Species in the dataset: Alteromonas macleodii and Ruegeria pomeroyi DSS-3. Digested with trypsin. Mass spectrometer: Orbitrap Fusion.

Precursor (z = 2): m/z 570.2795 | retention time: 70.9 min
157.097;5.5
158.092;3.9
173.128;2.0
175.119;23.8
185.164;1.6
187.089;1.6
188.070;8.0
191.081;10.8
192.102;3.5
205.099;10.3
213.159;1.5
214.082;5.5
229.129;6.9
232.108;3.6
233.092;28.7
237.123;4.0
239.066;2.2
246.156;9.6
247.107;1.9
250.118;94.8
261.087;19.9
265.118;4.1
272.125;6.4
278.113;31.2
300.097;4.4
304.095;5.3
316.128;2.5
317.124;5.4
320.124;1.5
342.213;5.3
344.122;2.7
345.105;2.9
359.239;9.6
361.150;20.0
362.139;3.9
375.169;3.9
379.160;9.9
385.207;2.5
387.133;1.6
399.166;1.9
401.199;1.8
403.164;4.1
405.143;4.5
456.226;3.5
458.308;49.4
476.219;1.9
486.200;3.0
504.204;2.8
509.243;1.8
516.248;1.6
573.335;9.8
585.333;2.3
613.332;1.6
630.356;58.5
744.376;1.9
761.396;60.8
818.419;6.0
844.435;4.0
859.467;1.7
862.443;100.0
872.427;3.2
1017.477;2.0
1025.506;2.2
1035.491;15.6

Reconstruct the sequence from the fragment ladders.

Taking the precursor at m/z 570.2795 with its charge of 2+, we get a neutral mass of 1138.544 Da.

From a start of water plus a proton (19.018), the y ions read from the C-terminal end:
y1 175.119: +156.101 = R
y2 246.156: +71.037 = A
y3 359.239: +113.083 = L/I
y4 458.308: +99.069 = V
y5 573.335: +115.027 = D
y6 630.356: +57.021 = G
y7 761.396: +131.040 = M
y8 862.443: +101.047 = T
y9 1025.506: +163.063 = Y
Interval from the last y ion to the full peptide (MH+): 114.05 = N

b-ion series, N-terminus onward, starting at 1.007 (a proton):
b2 278.113: +277.106 = possibly N + Y
b3 379.160: +101.047 = T

Result: NYTMGDVIAR, 1138.544 Da (calculated). These steps cannot tell L from I.

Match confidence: 0.99
Ion assignments: 158.092 = y(1)-NH3, 175.119 = y(1), 185.164 = internal VI-CO, 213.159 = internal VI, 229.129 = y(2)-NH3, 237.123 = internal YT-CO, 246.156 = y(2), 247.107 = internal YT-H2O, 250.118 = a(2), 261.087 = b(2)-NH3, 265.118 = internal YT, 272.125 = internal GDV, 278.113 = b(2), 304.095 = internal MGD, 342.213 = y(3)-NH3, 359.239 = y(3), 361.150 = b(3)-H2O, 379.160 = b(3), 385.207 = internal GDVI, 403.164 = internal MGDV, 405.143 = internal TMGD, 458.308 = y(4), 573.335 = y(5), 613.332 = y(6)-NH3, 630.356 = y(6), 744.376 = y(7)-NH3, 761.396 = y(7), 844.435 = y(8)-H2O, 862.443 = y(8), 1025.506 = y(9)